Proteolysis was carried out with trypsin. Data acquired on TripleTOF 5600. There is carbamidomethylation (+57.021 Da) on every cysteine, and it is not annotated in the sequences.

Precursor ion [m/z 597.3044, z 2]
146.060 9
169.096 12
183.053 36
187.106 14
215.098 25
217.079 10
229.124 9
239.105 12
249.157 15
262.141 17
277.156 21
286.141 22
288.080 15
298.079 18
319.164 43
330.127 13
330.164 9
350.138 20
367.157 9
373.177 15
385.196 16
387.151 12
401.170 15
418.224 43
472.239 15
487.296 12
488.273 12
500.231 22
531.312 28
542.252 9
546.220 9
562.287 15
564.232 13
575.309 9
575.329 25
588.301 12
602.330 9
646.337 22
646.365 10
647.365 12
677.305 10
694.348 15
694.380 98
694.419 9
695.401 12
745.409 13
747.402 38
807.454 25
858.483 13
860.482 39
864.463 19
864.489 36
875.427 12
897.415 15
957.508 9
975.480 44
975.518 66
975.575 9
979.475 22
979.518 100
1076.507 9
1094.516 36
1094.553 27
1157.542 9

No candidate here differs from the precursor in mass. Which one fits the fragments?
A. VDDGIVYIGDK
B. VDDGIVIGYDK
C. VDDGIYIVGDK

C
b and y ions matched: 10 for A, 9 for B and 12 for C.

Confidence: 0.99
Ions assigned: y2 +DK = 262.141, y3 +G = 319.164, y4 +V = 418.224, y5 +I = 531.312, y6 +Y = 694.380, y7 +I = 807.454, y8 +G = 864.489, y9 +D = 979.518, y10 +D = 1094.553, b3 +VDD = 330.127, b4 +G = 387.151, b5 +I = 500.231, y10-18 = 1076.507, a2 = 187.106, a5 = 472.239, prec-18^2 = 588.301, int DGI = 286.141, int DDGI = 401.170